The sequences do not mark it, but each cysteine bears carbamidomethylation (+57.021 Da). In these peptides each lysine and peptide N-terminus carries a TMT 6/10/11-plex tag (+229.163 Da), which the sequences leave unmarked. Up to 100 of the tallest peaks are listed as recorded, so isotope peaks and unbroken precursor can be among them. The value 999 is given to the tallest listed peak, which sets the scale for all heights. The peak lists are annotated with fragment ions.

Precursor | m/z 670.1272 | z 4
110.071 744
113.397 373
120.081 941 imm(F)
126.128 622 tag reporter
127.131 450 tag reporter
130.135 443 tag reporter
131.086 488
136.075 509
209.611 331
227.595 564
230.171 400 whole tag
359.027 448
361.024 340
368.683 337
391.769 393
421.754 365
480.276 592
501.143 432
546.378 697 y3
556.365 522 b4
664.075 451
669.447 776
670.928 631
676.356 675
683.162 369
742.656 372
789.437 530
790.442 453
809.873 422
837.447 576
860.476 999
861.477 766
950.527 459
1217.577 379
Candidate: AAIALLMDTFGCELLPWGIK, 0.60; alternatively something unlisted, 0.40
Observed mass: 2676.480 Da

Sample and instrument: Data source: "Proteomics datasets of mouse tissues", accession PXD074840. The sample originates from Mus musculus. Experimental condition: strain: C57BL/6N; sex: male and female mixed in TMT set. Protease: trypsin. Instrument: Orbitrap Exploris 240, HCD.